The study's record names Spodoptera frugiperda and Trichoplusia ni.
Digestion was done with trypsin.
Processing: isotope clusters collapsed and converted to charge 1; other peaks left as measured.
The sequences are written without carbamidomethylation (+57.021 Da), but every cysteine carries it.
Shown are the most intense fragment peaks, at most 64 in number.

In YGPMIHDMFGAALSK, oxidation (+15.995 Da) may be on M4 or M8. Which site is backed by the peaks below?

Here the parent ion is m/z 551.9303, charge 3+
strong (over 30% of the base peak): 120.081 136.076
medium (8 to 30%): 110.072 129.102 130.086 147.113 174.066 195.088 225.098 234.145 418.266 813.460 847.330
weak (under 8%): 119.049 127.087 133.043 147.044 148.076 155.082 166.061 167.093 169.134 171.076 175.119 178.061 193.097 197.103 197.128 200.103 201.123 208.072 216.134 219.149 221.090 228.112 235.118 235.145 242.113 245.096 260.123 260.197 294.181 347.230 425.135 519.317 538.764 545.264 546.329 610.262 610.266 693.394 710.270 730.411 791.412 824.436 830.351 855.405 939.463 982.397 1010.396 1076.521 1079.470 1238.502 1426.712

YGPM(ox)IHDMFGAALSK, with M4 as the site. Localization to M4 is in line with b7 at 830.351, y9 at 939.463 and y10 at 1076.521; localization to M8 is not.

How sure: very high
Ions assigned: 147.113 y1 +K | 234.145 y2 +S | 347.230 y3 +L | 418.266 y4 +A | 546.329 y6 +GA | 693.394 y7 +F | 824.436 y8 +M | 939.463 y9 +D | 1076.521 y10 +H | 538.764 y10++ | 221.090 b2 +YG | 830.351 b7 | 129.102 y1-H2O | 130.086 y1-NH3 | 216.134 y2-H2O | 201.123 y4-NH3++ | 1426.712 y14-CH4SO | 193.097 a2 | 127.087 internal GP-CO | 155.082 internal GP | 200.103 internal GAA | 245.096 internal PM(ox) | 610.266 internal PM(ox)IHD | 110.072 H immonium | 120.081 F immonium | 136.076 Y immonium